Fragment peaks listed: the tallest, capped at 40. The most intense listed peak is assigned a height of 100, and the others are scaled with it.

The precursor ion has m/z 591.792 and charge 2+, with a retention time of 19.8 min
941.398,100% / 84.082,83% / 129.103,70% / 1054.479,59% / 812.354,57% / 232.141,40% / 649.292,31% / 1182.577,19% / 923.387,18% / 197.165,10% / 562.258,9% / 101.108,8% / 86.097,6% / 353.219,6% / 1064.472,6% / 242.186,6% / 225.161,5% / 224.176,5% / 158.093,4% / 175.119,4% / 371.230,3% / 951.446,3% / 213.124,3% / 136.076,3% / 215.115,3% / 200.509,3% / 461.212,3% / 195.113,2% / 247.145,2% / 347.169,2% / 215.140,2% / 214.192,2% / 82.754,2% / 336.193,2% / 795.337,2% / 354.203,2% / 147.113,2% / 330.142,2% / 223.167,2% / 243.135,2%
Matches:
- KLEYSTNDGR: very strong, 99%
Molecular formula: C49H79N15O19; Calculated monoisotopic mass: 1181.5677 Da; Matched intensity: 82%; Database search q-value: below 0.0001; Protein match: Exo-alpha-sialidase (TPHV1_130023, A0A0B7GVJ6); Position in protein: 21-30; Precursor neutral mass: 1181.569 Da; Stretches of unproven order: none
Marked peaks:
941.398,100% = y8 / 84.082,83% = imm. K-NH3 / 129.103,70% = none / 1054.479,59% = y9 / 812.354,57% = y7 / 232.141,40% = y2 / 649.292,31% = y6 / 1182.577,19% = parent / 923.387,18% = y8-H2O / 197.165,10% = none / 562.258,9% = y5 / 101.108,8% = a1 / 86.097,6% = imm. L/I / 353.219,6% = b3-H2O / 1064.472,6% = none / 242.186,6% = b2 / 225.161,5% = b2-NH3 / 224.176,5% = b2-H2O / 158.093,4% = y1-NH3 / 175.119,4% = y1 / 371.230,3% = b3 / 951.446,3% = b8 / 213.124,3% = none / 136.076,3% = imm. Y / 215.115,3% = y2-NH3 / 200.509,3% = none / 461.212,3% = y4 / 195.113,2% = none / 247.145,2% = none / 347.169,2% = y3 / 215.140,2% = internal LE-CO / 214.192,2% = a2 / 82.754,2% = none / 336.193,2% = none / 795.337,2% = none / 354.203,2% = b3-NH3 / 147.113,2% = none / 330.142,2% = y3-NH3 / 223.167,2% = none / 243.135,2% = internal LE

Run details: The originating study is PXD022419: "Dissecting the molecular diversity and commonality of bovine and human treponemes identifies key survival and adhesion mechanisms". Conditions of this sample: organism: Treponema phagedenis; material: cell pellet. For digestion, trypsin was used. The experiment used Q Exactive as its mass spectrometer.